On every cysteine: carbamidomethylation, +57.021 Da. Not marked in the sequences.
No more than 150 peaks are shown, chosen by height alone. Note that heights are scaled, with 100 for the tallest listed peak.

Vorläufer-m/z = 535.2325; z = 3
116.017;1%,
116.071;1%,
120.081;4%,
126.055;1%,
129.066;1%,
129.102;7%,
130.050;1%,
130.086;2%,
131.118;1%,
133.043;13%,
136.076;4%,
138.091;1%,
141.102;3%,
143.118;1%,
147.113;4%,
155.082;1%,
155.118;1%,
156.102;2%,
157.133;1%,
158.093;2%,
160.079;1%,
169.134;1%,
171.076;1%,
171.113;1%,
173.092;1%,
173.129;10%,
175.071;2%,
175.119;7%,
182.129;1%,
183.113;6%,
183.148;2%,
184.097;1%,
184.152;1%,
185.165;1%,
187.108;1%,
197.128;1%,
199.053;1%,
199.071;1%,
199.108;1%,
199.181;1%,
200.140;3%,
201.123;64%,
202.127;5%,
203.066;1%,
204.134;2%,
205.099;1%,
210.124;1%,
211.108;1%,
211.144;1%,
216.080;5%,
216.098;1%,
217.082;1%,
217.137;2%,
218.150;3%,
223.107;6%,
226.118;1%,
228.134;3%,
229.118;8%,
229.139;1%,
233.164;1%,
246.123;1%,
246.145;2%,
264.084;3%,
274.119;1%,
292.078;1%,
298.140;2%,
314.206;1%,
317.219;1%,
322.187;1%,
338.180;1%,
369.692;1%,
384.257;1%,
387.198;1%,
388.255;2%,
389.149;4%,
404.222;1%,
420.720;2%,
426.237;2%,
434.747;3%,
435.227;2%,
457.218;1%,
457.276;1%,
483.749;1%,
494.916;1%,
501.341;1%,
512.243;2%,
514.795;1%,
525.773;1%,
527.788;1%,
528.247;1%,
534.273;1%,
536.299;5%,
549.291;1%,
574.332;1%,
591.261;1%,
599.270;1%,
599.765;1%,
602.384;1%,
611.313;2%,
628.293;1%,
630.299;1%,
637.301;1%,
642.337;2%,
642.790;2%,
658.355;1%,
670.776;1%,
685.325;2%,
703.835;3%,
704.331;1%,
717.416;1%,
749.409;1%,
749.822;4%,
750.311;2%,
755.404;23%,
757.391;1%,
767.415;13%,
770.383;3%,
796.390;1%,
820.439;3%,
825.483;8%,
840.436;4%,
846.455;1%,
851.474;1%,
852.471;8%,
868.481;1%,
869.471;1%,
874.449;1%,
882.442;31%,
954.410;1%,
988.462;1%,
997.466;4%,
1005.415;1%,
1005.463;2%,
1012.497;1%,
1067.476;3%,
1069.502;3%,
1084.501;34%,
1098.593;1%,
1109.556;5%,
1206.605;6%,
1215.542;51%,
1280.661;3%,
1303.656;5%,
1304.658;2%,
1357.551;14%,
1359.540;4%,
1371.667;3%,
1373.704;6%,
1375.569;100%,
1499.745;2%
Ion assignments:
175.119	y1
338.180	y2
512.243	y4
611.313	y5
767.415	y6
882.442	y7
997.466	y8
1084.501	y9
1215.542	y10
1375.569	y11
229.118	b2
389.149	b3
158.093	y1-NH3
749.409	y6-H2O
1067.476	y9-NH3
599.270	y10-H2O(2+)
1357.551	y11-H2O
211.108	b2-H2O
201.123	a2
175.071	SS internal
187.108	VS internal
203.066	SD internal
264.084	CM-CO internal
274.119	LC internal
292.078	CM internal
133.043	imm(C(cam))
136.076	imm(Y)
202.127	a2 iso1
Proposed sequence: DLCMSDDRVSSYR [0.99]
Elemental formula: C63H102N20O25S2 | Calculated monoisotopic mass: 1602.6766 Da | Error: -0.6 ppm | Matched intensity: 60% | Bond coverage: 10 of 12 | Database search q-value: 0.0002 | Species: Nematostella vectensis | Residues whose order the peaks leave open: D1-L2

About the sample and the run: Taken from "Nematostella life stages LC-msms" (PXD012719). The sample originates from Nematostella vectensis. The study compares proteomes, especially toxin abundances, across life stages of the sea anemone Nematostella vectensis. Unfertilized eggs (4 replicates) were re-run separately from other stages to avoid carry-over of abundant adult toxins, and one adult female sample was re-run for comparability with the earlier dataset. Enzymatic digestion was performed using trypsin. Note that the instrument was Q Exactive. Peaks come from MaxQuant's processed lists, in which most multiply charged fragments are given as 1+.